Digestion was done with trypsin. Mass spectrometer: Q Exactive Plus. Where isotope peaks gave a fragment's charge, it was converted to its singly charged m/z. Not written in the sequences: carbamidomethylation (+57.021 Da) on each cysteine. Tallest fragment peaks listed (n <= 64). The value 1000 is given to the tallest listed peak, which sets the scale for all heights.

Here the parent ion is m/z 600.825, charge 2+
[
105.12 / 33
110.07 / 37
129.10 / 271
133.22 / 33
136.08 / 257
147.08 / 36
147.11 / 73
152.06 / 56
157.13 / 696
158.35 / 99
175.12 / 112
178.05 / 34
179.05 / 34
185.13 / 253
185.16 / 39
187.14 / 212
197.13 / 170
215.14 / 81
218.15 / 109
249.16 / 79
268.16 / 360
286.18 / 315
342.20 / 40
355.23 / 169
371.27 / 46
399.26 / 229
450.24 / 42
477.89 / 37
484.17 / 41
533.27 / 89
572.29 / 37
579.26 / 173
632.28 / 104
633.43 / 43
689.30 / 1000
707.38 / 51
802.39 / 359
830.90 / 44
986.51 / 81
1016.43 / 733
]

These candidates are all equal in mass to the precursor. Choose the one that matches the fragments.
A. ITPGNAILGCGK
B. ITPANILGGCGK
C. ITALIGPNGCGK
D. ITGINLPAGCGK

Option C, ITALIGPNGCGK. Tally of matched b and y ions: 3 for A, 3 for B, 8 for C and 3 for D.

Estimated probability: 99%
What each peak is: y_7 at 689.30, AL-28 internal at 157.13, b_3-18 at 268.16, y_8 at 802.39, b_3 at 286.18, y_1-18 at 129.10, AL internal at 185.13, b_4 at 399.26, a_2 at 187.14, b_2-18 at 197.13, ALIG internal at 355.23, y_6 at 632.28, y_10 at 986.51, b_2 at 215.14, y_1 at 147.11, a_4 at 371.27